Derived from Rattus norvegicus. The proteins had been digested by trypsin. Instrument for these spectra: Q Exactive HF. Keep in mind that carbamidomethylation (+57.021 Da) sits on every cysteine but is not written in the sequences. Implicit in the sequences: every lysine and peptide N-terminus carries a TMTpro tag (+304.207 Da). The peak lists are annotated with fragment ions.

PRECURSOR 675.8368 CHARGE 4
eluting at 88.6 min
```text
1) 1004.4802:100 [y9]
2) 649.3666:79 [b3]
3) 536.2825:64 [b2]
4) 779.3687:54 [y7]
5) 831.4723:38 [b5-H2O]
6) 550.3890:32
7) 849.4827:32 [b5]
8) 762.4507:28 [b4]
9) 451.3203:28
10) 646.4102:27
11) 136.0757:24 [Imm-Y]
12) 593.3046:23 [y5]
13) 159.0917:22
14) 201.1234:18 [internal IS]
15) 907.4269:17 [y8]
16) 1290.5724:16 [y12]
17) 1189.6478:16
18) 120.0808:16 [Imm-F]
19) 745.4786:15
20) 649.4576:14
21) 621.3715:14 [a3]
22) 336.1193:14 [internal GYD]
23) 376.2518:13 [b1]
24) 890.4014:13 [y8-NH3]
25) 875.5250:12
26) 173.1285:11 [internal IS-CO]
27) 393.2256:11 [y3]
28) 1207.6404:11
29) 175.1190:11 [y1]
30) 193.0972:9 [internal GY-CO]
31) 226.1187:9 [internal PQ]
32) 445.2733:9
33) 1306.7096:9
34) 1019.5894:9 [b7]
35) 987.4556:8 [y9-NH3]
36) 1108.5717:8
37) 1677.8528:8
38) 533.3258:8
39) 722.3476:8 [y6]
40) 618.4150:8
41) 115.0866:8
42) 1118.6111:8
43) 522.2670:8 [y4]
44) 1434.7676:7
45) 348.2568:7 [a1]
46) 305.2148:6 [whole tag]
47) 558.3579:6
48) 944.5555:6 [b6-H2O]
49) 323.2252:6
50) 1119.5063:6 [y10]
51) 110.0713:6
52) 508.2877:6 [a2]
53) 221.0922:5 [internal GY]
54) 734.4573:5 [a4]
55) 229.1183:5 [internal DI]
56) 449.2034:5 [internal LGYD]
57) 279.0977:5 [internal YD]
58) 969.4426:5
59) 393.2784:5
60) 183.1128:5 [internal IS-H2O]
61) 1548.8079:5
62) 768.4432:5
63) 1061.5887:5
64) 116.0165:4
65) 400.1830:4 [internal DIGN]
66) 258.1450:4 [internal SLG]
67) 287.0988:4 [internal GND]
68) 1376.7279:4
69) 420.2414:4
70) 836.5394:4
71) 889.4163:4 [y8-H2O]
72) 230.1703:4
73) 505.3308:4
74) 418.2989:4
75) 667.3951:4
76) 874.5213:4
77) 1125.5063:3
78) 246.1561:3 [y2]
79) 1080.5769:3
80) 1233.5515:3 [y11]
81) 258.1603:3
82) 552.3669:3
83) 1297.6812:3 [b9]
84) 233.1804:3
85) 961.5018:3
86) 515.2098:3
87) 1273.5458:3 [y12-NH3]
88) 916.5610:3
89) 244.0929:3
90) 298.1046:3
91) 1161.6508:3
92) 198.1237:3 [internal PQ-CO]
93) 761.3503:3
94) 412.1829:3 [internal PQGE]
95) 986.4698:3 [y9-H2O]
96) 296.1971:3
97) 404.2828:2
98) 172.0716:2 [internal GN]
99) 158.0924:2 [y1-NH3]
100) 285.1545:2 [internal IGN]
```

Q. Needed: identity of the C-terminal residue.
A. R (arginine).

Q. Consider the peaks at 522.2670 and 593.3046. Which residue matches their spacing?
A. With a residue mass of 71.0371, alanine (A) matches the gap of 71.0376.

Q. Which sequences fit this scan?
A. ACLISLGYDIGNDPQGEAEFAR [firm]
Likely also present: DILVEADGAWVVK, charge 3, m/z 675.06; its peaks: y1 451.3203, b2 533.3258, y2 550.3890, b3 646.4102, y3 649.4576, b4 745.4786, b5 874.5213